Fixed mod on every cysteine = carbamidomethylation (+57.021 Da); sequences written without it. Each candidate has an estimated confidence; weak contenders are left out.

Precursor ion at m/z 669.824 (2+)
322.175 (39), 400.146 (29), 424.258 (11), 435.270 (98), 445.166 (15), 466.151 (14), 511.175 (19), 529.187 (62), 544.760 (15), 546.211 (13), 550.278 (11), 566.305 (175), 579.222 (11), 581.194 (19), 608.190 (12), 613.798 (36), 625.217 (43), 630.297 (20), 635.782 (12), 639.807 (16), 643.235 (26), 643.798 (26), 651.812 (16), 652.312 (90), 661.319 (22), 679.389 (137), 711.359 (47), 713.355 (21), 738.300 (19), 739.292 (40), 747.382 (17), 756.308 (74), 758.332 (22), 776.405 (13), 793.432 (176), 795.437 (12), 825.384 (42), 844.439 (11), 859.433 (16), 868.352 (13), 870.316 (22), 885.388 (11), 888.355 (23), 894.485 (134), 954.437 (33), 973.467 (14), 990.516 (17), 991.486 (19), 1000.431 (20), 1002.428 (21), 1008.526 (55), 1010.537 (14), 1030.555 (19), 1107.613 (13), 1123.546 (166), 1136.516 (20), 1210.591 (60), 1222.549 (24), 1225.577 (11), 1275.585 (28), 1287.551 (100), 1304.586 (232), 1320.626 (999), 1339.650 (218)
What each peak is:
435.270,y3
445.166,b4
529.187,b5-NH3
546.211,b5
566.305,y4
643.235,b6-NH3
661.319,parent-NH3^2+
679.389,y5
756.308,b7-NH3
776.405,y6-NH3
793.432,y6
894.485,y7
990.516,y8-H2O
991.486,y8-NH3
1000.431,b9-NH3
1008.526,y8
1123.546,y9
1210.591,y10
Best match: QSDNTNLMLFR
Conf.: 99%
Chemical formula: C56H91N17O19S
Calculated mass: 1337.6398 Da
Share of listed intensity explained: 34%
Cleavages seen: 8 of 10
From protein: Fumarylacetoacetase-like C-terminal domain-containing protein (PDIGIT_LOCUS2157, A0A9W4U664)
Residues: 175-185
Measured neutral mass: 1337.633 Da

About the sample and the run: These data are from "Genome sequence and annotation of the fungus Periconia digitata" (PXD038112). The sample was taken from Periconia digitata. Proteolysis was carried out with trypsin. Data were collected on timsTOF Pro.